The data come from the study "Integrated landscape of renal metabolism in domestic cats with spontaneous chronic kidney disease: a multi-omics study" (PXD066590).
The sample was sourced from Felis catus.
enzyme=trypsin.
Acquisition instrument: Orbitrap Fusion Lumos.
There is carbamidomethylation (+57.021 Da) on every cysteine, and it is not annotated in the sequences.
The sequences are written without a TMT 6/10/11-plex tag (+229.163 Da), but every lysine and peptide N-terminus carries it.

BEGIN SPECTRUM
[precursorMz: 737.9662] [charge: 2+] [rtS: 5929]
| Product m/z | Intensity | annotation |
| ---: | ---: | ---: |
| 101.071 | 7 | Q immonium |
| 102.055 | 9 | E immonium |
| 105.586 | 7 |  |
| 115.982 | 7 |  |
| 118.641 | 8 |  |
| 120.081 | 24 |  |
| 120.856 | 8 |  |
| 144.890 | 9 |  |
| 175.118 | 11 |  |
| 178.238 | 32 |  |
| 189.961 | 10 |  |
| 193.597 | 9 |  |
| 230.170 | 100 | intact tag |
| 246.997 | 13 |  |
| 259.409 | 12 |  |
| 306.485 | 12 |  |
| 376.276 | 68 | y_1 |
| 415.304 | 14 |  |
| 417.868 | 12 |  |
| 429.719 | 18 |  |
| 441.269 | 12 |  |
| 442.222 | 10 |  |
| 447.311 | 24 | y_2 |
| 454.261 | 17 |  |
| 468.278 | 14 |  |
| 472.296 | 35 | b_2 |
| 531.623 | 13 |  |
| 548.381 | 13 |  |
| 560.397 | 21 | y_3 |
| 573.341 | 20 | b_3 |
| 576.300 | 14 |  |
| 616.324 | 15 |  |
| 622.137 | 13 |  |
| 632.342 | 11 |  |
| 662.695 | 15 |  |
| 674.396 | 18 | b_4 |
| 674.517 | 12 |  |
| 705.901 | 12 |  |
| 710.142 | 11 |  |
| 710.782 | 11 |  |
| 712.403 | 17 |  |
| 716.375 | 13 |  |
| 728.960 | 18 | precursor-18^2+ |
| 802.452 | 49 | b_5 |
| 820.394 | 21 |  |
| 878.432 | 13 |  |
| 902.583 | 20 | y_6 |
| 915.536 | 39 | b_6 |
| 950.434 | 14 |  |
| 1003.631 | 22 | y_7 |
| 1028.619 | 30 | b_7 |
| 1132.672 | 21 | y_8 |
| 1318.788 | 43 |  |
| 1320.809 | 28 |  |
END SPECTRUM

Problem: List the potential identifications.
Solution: LETTQILAK
Conf.: 99%

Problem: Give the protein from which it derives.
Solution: Short chain dehydrogenase/reductase family 39U member 1 (SDR39U1, A0ABI7Y8B1), residues 83 to 91.

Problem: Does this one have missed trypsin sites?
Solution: None present.

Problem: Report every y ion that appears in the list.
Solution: y1, y2, y3, y6, y7 and y8.

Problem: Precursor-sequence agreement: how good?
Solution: theoretical_mz=737.9659; error=+0.4 ppm.